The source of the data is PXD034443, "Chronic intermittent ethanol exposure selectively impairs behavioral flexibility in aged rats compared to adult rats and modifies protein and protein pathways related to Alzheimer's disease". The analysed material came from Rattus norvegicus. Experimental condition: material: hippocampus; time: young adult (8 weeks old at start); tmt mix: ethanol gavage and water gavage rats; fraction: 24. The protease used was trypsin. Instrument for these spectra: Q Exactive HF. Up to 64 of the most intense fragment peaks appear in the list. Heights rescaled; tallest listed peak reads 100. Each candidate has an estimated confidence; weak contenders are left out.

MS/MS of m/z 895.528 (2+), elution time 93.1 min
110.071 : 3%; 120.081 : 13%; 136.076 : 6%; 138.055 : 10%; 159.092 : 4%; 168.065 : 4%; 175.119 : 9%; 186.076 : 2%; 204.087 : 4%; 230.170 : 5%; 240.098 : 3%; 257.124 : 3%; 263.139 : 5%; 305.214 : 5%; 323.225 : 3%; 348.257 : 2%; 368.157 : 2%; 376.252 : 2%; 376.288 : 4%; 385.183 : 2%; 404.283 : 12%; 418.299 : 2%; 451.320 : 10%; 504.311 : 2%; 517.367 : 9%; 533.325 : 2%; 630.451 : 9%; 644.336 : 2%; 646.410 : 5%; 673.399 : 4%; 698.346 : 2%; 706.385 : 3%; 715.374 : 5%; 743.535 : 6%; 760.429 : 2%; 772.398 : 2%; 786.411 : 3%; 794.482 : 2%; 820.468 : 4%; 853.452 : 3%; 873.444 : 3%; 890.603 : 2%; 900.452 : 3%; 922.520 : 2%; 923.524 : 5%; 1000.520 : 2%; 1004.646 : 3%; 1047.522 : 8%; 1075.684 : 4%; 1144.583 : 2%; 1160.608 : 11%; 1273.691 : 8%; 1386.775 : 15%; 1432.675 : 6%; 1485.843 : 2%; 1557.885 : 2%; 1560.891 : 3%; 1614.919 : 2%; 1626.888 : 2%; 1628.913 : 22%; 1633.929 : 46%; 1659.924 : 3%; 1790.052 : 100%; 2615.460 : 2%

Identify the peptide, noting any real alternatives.
1. [+304.2071]-VLIIFNAPSLQDR, 0.99

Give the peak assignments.
imm F (120.081), y1 (175.119), cleaved tag (305.214), a1 (376.288), b1 (404.283), b2 (517.367), b3 (630.451), y6-NH3 (698.346), y6 (715.374), b4 (743.535), y7 (786.411), b5 (890.603), y8 (900.452), b6 (1004.646), y9 (1047.522), b7 (1075.684), y10 (1160.608), y11 (1273.691), y12 (1386.775), prec (1790.052)

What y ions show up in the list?
y1, y6, y7, y8, y9, y10, y11 and y12.

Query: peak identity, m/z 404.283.
Ion b1 is the peak at m/z 404.283: the first residue (V), charge 1+.